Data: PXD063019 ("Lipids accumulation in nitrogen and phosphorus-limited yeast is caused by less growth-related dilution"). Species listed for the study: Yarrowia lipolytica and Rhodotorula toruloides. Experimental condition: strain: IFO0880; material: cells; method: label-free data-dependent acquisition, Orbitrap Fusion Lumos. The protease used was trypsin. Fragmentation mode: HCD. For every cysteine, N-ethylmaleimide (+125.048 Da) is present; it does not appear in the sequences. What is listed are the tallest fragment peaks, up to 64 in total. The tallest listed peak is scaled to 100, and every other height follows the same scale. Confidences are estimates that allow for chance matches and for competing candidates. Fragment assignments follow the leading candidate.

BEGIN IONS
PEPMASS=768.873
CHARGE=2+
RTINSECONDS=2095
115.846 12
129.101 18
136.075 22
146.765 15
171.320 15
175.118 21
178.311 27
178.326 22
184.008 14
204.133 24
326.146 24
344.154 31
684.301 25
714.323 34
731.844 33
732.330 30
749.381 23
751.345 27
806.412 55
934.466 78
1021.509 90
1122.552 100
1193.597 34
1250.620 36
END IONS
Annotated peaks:
- y14, 1122.55
- y13, 1021.51
- y12, 934.47
- y10, 806.41
- y16, 1250.62
- y15, 1193.60
- b4, 344.15
- y2, 204.13
- b4-18, 326.15
- y9, 749.38
- y1-18, 129.10
Putative peptide: ATNGATSGAGGGGGGFLGK
Confidence in the match: 90%
Calculated monoisotopic mass: 1535.7328 Da
Bonds covered: 8 of 18
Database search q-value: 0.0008
Order not fixed by the main ion series: A1-N3, G8-A9, G11-L17, G18-K19